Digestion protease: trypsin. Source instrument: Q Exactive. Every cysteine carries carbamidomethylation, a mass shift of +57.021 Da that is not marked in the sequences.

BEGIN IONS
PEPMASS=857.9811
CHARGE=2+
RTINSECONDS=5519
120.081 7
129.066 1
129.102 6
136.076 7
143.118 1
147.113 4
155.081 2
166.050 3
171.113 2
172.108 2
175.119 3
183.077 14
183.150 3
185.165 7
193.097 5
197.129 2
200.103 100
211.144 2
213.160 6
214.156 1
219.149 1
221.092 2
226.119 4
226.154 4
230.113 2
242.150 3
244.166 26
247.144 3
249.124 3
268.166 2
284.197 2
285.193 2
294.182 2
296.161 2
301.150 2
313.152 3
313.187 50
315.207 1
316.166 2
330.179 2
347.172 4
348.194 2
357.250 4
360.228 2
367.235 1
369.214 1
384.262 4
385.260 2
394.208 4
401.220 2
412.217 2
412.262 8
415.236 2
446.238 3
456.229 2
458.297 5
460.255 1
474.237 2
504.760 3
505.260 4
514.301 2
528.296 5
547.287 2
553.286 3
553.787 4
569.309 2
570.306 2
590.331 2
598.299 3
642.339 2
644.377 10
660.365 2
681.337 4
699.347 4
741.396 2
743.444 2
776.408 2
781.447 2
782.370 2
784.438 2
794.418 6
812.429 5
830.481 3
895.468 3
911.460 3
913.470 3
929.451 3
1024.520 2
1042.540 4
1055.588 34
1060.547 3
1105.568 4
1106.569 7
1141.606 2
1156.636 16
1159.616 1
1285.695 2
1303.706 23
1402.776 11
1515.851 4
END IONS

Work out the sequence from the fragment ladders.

With m/z 857.9811 and charge 2+, the precursor has a neutral mass of 1713.948 Da.

Starting from water plus a proton (19.018), the y series reads from the C-terminus:
y1 147.113: +128.095 = K
y2 244.166: +97.053 = P
y3 357.250: +113.084 = L/I
y4 458.297: +101.047 = T
y5 644.377: +186.080 = W
y6 743.444: +99.067 = V
y7 830.481: +87.037 = S
y9 1055.588: +225.107 = a gap, perhaps P + Q
y10 1156.636: +101.048 = T
y11 1303.706: +147.070 = F
y12 1402.776: +99.070 = V
y13 1515.851: +113.075 = L/I
Gap from the last y ion to MH+: 199.10 = a gap, perhaps A + Q

b series, read from the N-terminus, beginning at a proton (1.007):
b2 200.103: +199.096 = a gap, perhaps A + Q
b3 313.187: +113.084 = L/I
b ion 660.365: +347.178 = a stretch that the mass alone does not identify

Sequence with mass gaps: <199.096>LVFT<225.107>SVWTLPK. Mass does not tell L from I, so L stands for either.

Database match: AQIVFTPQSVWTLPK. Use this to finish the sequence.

199.096: AQ, 199.096 by calculation
225.107: PQ, 225.111 by calculation
Total: 1713.945 Da calculated, 1713.948 Da from the precursor.

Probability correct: 99%
Peaks accounted for: {"120.081": "imm F", "129.102": "y(1)-H2O+", "147.113": "y(1)+", "172.108": "a(2)+", "183.077": "b(2)-NH3+", "183.150": "int. LP-CO", "185.165": "int. IV-CO", "200.103": "b(2)+", "211.144": "int. LP", "213.160": "int. IV", "214.156": "int. QI-CO", "219.149": "int. VF-CO", "226.119": "int. PQ", "226.154": "y(2)-H2O+", "242.150": "int. QI", "244.166": "y(2)+", "247.144": "int. VF", "249.124": "int. FT", "285.193": "a(3)+", "296.161": "b(3)-NH3+", "313.152": "int. PQS", "313.187": "b(3)+", "330.179": "int. VFT-H2O", "348.194": "int. VFT", "357.250": "y(3)+", "360.228": "int. IVF", "401.220": "int. WTL", "412.217": "int. PQSV", "458.297": "y(4)+", "474.237": "int. FTPQ", "528.296": "y(9)++", "570.306": "y(10)-NH3++", "598.299": "int. PQSVW", "644.377": "y(5)+", "660.365": "b(6)+", "699.347": "int. PQSVWT", "743.444": "y(6)+", "830.481": "y(7)+", "1055.588": "y(9)+", "1156.636": "y(10)+", "1285.695": "y(11)-H2O+", "1303.706": "y(11)+", "1402.776": "y(12)+", "1515.851": "y(13)+"}